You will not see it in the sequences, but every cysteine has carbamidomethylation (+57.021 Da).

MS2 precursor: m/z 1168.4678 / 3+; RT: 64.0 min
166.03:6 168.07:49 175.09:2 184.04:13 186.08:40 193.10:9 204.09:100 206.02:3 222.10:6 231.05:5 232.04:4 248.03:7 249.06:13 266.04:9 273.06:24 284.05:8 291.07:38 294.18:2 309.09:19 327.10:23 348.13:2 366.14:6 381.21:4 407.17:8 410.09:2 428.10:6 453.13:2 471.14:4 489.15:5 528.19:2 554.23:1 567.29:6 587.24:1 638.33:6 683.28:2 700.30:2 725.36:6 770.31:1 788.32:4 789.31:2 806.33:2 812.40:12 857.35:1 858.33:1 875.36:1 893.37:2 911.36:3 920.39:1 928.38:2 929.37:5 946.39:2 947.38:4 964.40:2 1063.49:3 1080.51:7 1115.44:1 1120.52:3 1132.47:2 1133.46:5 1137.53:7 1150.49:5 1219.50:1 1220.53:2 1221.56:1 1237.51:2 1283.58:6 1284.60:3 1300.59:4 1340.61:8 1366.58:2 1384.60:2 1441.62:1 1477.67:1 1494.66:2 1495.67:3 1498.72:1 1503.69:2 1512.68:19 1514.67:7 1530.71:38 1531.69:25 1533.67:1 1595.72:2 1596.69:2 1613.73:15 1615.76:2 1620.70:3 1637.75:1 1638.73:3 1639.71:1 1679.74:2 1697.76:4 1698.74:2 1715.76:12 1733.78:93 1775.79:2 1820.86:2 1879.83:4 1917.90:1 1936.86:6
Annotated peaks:
294.18: y2
381.21: y3
567.29: y4
638.33: y5
725.36: y6
812.40: y7
1080.51: y10
1137.53: y11
1300.59: y12
806.33: b8
893.37: b9
964.40: b10
1150.49: b11
1237.51: b12
1063.49: y10-NH3
1120.52: y11-NH3
1283.58: y12-NH3
587.24: b6-H2O
788.32: b8-H2O
789.31: b8-NH3
875.36: b9-H2O
946.39: b10-H2O
947.38: b10-NH3
1132.47: b11-H2O
1133.46: b11-NH3
1219.50: b12-H2O
1366.58: b13-H2O
168.07: ox HexNAc-2H2O
186.08: ox HexNAc-H2O
204.09: ox HexNAc
366.14: ox HexHexNAc
528.19: ox Hex2HexNAc
700.30: Y3+++
1530.71: Y0
1733.78: Y1
1879.83: Y1+Fuc
1936.86: Y2
Ranking: {"ETYGPGN[Glycan:HexNAc5Hex5Fuc1]SSAWSFK at M+1": "90%"}
Mods: an N-glycan of composition HexNAc5Hex5Fuc1 on N7; Formula: C145H220N22O77; Explained intensity: 55%; Bonds covered: 9 of 13; From protein: Uncharacterized protein (g.24524, A0A1B6FXI1); Residues: 219-232; Precursor neutral mass: 3502.382 Da (M+1 peak); Order not shown by the fragments: E1-T2, P5-N7, F13-K14

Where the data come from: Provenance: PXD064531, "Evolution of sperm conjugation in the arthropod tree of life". Sample conditions: organism: Cuerna striata; material: spermatostyles (pooled from several males); extract: SDS-PAGE gel slice, in-gel tryptic digest; fraction: gel slice 3. Enzyme used for proteolysis: trypsin. Measured on Orbitrap Fusion Lumos.